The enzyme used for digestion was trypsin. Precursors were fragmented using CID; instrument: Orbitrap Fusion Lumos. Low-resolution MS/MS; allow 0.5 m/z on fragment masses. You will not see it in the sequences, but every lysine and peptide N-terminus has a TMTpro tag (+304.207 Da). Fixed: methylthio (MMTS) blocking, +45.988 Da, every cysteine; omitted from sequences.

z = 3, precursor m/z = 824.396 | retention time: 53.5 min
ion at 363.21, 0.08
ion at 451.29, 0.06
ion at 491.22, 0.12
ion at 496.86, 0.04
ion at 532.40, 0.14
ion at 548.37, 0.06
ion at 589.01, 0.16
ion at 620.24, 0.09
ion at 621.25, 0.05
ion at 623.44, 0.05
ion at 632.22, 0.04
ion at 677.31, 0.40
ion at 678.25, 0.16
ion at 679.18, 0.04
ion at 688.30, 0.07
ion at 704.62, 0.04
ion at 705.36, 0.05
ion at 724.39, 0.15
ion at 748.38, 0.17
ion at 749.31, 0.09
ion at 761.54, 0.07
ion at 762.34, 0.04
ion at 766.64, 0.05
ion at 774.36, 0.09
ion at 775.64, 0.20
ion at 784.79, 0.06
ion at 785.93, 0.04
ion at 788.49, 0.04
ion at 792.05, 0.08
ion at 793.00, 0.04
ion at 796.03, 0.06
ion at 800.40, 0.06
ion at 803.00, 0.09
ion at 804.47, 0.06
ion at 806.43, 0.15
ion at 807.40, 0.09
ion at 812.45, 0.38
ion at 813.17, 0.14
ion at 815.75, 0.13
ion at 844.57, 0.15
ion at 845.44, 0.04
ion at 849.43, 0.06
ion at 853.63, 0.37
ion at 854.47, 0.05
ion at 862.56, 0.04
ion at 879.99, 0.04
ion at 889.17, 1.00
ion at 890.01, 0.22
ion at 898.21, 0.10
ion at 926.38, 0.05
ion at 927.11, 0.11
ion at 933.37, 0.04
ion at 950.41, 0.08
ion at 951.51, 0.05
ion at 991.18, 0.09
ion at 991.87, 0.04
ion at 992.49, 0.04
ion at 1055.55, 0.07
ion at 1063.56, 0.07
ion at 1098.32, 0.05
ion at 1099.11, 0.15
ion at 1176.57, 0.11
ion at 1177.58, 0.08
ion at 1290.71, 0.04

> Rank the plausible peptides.
AAEETGEALSEETTAGEQSTR
Confidence: 99%

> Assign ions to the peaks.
{"889.17": "b15-H2O++", "677.31": "y6", "853.63": "b14-H2O++", "748.38": "y7", "589.01": "b9++", "678.25": "y6 M+1", "806.43": "b5", "532.40": "b8++", "491.22": "y4", "1176.57": "b9", "898.21": "b15++", "991.18": "b17++", "807.40": "b5 M+1", "803.00": "b13-H2O++", "749.31": "y7 M+1", "620.24": "y5", "950.41": "y9", "1177.58": "b9 M+1", "363.21": "y3", "1063.56": "b8", "761.54": "b12++", "849.43": "y8", "548.37": "a3", "705.36": "b4", "926.38": "b16++", "951.51": "y9 M+1", "623.44": "b10-H2O++", "621.25": "y5 M+1", "992.49": "b7", "862.56": "b14++", "933.37": "y9-NH3", "788.49": "b5-H2O"}

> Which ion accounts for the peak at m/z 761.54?
The peak at m/z 761.54 comes from b12++, that is, the first 12 residues (AAEETGEALSEE), charge 2+.

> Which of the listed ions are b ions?
b4, b5, b7, b8, b9, b12, b14, b15, b16 and b17.

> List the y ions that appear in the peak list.
y3, y4, y5, y6, y7, y8 and y9.

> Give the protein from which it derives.
Guanine nucleotide-binding protein-like 3 (GNL3, Q9BVP2), residues 508 to 528.